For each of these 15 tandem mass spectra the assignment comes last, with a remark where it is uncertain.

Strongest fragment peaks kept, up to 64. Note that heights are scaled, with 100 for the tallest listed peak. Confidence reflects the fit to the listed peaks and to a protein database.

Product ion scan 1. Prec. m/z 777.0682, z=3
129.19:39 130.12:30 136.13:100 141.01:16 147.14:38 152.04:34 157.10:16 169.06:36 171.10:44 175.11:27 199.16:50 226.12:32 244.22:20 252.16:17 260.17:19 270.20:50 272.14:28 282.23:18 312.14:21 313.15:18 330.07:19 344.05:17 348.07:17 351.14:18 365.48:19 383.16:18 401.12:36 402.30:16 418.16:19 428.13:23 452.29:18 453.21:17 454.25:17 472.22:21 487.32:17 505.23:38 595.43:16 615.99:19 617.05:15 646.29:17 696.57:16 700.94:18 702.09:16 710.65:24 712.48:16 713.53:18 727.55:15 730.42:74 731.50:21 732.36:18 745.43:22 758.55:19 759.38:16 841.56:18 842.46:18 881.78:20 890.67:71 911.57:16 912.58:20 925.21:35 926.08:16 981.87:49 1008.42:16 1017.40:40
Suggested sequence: TPALSPQRPLT[Phospho]TQQPQSGTLK - 35%; alternatively TPALSPQRPLTT[Phospho]QQPQSGTLK - 30%; alternatively TPALS[Phospho]PQRPLTTQQPQSGTLK - 25%
The peaks do not settle the modification site.
Source protein: Synapsin-2 (Syn2, Q64332) | Organism: Mus musculus
Labelled peaks (best match):
y1-H2O	129.19
y1	147.14
a2	171.10
b2	199.16
b3-H2O	252.16
y2	260.17
b3	270.20
b4	383.16
y4	418.16
b5-H2O	452.29
y5-H2O	487.32
y5	505.23
b13-H2O++	727.55
y7	730.42
y7 iso1	731.50
y16-H3PO4++ or y15++	881.78
y17-H3PO4++	925.21

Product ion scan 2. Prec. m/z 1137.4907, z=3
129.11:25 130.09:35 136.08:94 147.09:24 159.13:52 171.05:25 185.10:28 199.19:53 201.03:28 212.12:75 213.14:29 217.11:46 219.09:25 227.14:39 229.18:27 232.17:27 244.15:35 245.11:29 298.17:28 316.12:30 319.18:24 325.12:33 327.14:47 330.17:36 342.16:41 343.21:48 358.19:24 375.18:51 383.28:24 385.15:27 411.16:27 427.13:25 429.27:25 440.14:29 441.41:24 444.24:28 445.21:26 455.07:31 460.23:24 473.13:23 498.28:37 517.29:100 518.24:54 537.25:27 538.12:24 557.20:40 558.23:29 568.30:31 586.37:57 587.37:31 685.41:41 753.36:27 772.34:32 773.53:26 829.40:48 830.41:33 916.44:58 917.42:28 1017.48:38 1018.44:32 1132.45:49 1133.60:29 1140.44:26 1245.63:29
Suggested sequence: unassigned

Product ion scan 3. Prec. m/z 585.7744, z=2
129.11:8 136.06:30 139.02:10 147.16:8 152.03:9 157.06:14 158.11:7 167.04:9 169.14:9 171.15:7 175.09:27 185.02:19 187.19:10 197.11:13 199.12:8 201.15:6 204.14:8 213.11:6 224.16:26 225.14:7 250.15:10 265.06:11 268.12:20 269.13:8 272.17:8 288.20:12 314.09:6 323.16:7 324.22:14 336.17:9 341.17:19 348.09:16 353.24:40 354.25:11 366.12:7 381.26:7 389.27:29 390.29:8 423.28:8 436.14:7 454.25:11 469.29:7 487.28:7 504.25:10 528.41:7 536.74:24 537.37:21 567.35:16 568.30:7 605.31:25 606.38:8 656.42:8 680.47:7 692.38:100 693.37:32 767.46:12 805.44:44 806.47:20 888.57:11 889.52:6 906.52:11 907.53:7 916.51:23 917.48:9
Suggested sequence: S[Phospho]PTLSTDTLR - 98%
Molecular formula: C45H80N13O21P | Monoisotopic mass: 1169.5329 Da | Source protein: IQ motif and SEC7 domain-containing protein 3 (Iqsec3, Q3TES0) | Organism: Mus musculus
Labelled peaks:
y1-H2O	157.06
b2-H3PO4	167.04
y1	175.09
b2	265.06
b3-H3PO4	268.12
y2	288.20
b3-H2O	348.09
b3	366.12
b4-H3PO4	381.26
y3	389.27
y3 iso1	390.29
y4-NH3	487.28
y4	504.25
precursor-H3PO4++	536.74
y5	605.31
y5 iso1	606.38
y6	692.38
y6 iso1	693.37
y7	805.44
y7 iso1	806.47
y8	906.52
y8 iso1	907.53

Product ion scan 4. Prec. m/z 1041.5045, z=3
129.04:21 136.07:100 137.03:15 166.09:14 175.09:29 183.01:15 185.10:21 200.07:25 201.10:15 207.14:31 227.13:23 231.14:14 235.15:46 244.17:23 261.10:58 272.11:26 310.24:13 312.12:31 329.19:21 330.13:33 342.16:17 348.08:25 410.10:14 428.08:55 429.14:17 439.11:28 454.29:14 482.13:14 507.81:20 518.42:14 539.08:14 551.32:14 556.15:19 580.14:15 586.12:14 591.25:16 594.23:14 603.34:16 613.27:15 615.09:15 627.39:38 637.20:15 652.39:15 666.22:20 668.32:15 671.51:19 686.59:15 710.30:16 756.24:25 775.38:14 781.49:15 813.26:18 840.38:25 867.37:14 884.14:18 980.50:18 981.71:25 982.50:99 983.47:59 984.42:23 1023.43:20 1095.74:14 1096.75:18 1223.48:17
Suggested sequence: unknown

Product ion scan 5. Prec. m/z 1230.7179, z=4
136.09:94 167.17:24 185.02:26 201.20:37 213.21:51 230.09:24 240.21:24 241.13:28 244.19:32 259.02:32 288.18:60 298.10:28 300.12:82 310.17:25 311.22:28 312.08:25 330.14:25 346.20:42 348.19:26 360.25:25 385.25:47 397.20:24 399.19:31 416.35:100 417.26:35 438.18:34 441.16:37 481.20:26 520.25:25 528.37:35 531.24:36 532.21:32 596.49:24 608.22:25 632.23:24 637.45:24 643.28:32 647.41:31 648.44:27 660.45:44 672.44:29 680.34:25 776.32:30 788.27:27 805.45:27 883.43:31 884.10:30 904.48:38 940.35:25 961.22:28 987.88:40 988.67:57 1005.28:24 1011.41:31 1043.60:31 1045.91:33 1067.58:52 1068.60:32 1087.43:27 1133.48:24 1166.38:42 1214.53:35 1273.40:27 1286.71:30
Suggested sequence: no reliable match

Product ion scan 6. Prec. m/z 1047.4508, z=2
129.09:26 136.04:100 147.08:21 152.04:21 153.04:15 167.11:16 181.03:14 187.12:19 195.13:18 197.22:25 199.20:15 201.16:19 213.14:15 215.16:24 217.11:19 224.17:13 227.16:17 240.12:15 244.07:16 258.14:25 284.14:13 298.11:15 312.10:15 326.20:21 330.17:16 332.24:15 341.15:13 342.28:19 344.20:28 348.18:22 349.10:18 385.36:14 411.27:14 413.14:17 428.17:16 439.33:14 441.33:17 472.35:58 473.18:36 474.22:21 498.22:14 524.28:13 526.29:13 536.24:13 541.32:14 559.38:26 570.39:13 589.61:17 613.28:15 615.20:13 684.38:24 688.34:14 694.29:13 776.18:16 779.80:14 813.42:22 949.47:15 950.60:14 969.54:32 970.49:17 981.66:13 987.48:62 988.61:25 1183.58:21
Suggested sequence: ASLS[Phospho]PMDEPVPDSESPVEK - 90%; alternatively AS[Phospho]LSPMDEPVPDSESPVEK - 10%
The peaks do not settle the modification site.
Molecular formula: C85H137N20O37PS | Monoisotopic mass: 2092.8912 Da | Source protein: Microtubule-associated protein 1B (Map1b, P14873) | Organism: Mus musculus
Labelled peaks (best match):
y1-H2O	129.09
y1	147.08
y2-H2O	258.14
b4-H3PO4	341.15
a4	411.27
y4	472.35
b5	536.24
y5-H2O	541.32
y5	559.38
b7-H3PO4	684.38
y6	688.34
b8-H3PO4	813.42
y9	987.48
y9 iso1	988.61
y11	1183.58

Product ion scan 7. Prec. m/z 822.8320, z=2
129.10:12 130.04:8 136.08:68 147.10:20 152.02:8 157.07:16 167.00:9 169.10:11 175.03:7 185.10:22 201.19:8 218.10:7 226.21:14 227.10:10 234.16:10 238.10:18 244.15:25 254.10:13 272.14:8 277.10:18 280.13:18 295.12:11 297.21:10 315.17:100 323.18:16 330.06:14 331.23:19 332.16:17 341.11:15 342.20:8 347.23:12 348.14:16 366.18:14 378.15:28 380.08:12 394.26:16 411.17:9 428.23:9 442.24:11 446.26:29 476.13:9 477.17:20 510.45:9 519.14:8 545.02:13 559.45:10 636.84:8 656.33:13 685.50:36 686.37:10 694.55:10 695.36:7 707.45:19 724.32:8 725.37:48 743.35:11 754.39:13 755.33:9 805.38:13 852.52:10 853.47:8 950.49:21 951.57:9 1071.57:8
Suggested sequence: GT[Phospho]PSSSPVS[Phospho]PQESPK - 50%; alternatively GTPSSS[Phospho]PVS[Phospho]PQESPK - 20%; alternatively GTPS[Phospho]SSPVS[Phospho]PQESPK - 15%; alternatively GTPSS[Phospho]SPVS[Phospho]PQESPK - 10%
The peaks do not settle the modification site.
Source protein: Sorbin and SH3 domain-containing protein 1 (Sorbs1, Q62417) | Organism: Mus musculus
Labelled peaks (best match):
y1-H2O	129.10
y1	147.10
y2-H2O	226.21
b3-H3PO4	238.10
y2	244.15
y3	331.23
y4-H2O	442.24
y10-H3PO4++	519.14
y6	685.50
y6 iso1	686.37
y7-H3PO4	754.39
y7-H3PO4 iso1	755.33
y7	852.52
y9-H3PO4	950.49

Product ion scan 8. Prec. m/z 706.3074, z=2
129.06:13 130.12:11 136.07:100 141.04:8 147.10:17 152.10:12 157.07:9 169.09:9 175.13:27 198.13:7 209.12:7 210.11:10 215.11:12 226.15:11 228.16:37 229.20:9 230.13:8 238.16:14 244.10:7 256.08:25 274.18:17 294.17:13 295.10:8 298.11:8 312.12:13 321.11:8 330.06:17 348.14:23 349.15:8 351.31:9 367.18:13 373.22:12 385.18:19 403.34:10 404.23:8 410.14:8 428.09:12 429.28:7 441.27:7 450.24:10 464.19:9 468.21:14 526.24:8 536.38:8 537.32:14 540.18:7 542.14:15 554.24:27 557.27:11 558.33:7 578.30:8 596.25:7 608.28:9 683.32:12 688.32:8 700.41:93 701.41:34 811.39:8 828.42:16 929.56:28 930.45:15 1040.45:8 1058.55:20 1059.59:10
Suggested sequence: SS[Phospho]VETQPAEEVR - 55%; alternatively S[Phospho]SVETQPAEEVR - 45%
The peaks do not settle the modification site.
Source protein: Band 4.1-like protein 2 (Epb41l2, O70318) | Organism: Mus musculus
Labelled peaks (best match):
b2-H3PO4	157.07
y1	175.13
b3-H3PO4	256.08
y2	274.18
b4-H3PO4	385.18
y3	403.34
y6-NH3	683.32
y6	700.41
y6 iso1	701.41
y7-NH3	811.39
y7	828.42
y8	929.56
y8 iso1	930.45
b10-H3PO4	1040.45
y9	1058.55
y9 iso1	1059.59

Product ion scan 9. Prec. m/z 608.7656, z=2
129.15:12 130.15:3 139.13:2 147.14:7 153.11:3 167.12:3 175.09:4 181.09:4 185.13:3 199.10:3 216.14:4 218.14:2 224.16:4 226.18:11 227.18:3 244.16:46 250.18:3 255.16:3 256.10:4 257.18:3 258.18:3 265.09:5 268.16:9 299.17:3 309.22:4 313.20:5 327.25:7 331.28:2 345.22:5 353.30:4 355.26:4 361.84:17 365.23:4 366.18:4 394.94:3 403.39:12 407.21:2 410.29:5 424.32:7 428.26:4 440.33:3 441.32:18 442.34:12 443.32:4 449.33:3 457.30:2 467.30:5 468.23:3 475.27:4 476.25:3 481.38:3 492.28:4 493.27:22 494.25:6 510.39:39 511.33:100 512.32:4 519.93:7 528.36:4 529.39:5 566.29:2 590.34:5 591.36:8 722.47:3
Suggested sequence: SKT[Phospho]PPRQS[Phospho]R - 60%; alternatively S[Phospho]KTPPRQS[Phospho]R - 40%
The peaks do not settle the modification site.
Source protein: Serine/arginine repetitive matrix protein 2 (Srrm2, Q8BTI8) | Organism: Mus musculus
Labelled peaks (best match):
y1	175.09
b2-NH3	199.10
b2	216.14
y2-H3PO4	244.16
b3-H3PO4	299.17
y6-H3PO4++	361.84
b5-H3PO4	493.27
y4-H3PO4	528.36
b5	591.36
y6-H3PO4	722.47

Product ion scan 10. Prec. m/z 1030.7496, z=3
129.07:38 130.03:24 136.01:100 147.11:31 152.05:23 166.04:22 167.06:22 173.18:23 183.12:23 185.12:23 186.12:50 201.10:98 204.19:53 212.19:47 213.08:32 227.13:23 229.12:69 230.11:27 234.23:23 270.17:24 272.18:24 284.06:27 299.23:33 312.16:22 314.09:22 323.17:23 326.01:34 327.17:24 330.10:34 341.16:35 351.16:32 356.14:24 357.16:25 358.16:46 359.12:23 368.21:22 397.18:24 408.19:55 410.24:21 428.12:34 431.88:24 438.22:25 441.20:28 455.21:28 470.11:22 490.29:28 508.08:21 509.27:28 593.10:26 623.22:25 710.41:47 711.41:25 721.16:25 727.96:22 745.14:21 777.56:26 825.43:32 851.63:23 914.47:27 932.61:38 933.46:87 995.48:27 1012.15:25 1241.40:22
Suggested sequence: not identified

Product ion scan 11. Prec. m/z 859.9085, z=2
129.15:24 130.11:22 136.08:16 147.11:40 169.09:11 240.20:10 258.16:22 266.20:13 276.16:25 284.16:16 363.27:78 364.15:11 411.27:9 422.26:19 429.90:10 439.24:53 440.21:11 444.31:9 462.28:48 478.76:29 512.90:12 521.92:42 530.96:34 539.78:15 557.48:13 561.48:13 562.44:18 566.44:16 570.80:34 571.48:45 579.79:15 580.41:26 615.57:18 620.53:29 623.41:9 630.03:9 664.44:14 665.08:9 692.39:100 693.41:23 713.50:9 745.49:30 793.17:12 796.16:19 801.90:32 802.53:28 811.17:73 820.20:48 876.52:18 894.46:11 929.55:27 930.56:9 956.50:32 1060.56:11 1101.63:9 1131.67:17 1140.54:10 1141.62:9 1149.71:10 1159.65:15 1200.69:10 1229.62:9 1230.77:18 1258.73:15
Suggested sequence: unidentified

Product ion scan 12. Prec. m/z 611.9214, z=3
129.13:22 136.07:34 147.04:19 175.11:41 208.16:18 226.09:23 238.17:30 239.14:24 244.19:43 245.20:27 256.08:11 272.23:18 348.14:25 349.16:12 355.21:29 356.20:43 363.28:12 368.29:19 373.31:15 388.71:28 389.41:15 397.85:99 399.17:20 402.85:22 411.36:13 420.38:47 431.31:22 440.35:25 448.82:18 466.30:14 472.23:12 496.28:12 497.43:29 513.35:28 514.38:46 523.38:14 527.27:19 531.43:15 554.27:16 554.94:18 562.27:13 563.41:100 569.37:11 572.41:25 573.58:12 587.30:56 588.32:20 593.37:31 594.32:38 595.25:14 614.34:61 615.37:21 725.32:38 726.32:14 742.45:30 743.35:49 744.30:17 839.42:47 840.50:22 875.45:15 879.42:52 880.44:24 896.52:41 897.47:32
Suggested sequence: GREEDSS[Phospho]PGPQSQSHR - 60%; alternatively GREEDS[Phospho]SPGPQSQSHR - 40%
The peaks do not settle the modification site.
Source protein: U2 small nuclear ribonucleoprotein auxiliary factor 35 kDa subunit-related protein 2-like (Zrsr2-ps1, Q64707) | Organism: Mus musculus
Labelled peaks (best match):
y1	175.11
y3	399.17
y7++	420.38
y8++	448.82
b4	472.23
y9++	497.43
y4	527.27
b5	587.30
b5 iso1	588.32
y5	614.34
y5 iso1	615.37
y6	742.45
b7-H3PO4	743.35
b7-H3PO4 iso1	744.30
y7	839.42
y7 iso1	840.50
y8	896.52

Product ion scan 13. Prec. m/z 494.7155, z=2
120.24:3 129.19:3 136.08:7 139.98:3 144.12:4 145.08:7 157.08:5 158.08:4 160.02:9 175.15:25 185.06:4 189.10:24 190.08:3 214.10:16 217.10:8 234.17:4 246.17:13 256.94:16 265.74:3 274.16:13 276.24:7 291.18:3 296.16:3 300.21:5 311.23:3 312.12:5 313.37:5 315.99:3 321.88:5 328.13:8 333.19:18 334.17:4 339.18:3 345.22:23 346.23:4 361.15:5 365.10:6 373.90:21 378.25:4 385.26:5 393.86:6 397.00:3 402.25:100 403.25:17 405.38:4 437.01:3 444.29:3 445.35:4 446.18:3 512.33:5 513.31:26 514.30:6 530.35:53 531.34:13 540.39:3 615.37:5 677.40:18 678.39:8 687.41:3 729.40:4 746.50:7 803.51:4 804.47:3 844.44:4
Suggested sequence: GSFS[Phospho]QINR - 70%; alternatively GSS[Phospho]FQINR - 25%
The peaks leave doubt about the order of one residue pair.
Labelled peaks (best match):
imm F	120.24
b2	145.08
y1	175.15
b3-H2O	274.16
b4-H3PO4	361.15
y6-H3PO4++	373.90
y3-NH3	385.26
y3	402.25
y3 iso1	403.25
y4-NH3	513.31
y4-NH3 iso1	514.30
y4	530.35
y4 iso1	531.34
y6-H3PO4	746.50
y6	844.44

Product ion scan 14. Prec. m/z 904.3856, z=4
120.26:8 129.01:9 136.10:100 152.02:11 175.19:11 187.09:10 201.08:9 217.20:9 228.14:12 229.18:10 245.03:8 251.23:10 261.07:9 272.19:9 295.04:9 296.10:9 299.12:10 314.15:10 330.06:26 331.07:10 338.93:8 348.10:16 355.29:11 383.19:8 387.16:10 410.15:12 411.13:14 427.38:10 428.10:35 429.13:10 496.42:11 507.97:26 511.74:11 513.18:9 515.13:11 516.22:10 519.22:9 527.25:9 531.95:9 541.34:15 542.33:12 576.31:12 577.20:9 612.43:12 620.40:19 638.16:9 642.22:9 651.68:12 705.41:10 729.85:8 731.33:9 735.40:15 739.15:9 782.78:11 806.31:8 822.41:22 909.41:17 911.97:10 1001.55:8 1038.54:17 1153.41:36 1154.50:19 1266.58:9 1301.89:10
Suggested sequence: unknown

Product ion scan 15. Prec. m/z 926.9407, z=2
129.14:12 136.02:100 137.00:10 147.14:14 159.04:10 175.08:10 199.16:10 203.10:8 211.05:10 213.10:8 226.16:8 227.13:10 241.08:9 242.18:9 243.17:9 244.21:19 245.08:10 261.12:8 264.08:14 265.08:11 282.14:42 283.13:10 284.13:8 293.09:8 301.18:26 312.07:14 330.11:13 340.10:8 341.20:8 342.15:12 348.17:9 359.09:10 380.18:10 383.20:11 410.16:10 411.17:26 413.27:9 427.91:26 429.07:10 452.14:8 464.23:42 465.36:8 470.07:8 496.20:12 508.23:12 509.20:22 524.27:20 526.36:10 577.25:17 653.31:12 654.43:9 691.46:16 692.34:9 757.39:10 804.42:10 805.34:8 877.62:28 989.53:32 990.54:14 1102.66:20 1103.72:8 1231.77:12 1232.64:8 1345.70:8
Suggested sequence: S[Phospho]PDELELGQLNIYGPK - 99%
Molecular formula: C79H126N19O30P | Monoisotopic mass: 1851.8656 Da | Source protein: Cytosolic phospholipase A2 epsilon (Pla2g4e, Q50L42) | Organism: Mus musculus
Labelled peaks:
y1-H2O	129.14
imm Y	136.02
y1	147.14
y2-H2O	226.16
y2-NH3	227.13
y2	244.21
b2	265.08
b3-H3PO4	282.14
y3	301.18
b3	380.18
b4-H3PO4	411.17
y4	464.23
y4 iso1	465.36
b4	509.20
b5-H3PO4	524.27
y5	577.25
b6-H3PO4	653.31
y6	691.46
y6 iso1	692.34
y7	804.42
y9	989.53
y9 iso1	990.54
y10	1102.66
y10 iso1	1103.72
y11	1231.77
y11 iso1	1232.64

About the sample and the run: The analysed material came from Mus musculus. The mass spectrometer was Orbitrap Fusion Lumos. Fragment masses are of low resolution, good to about 0.5 m/z.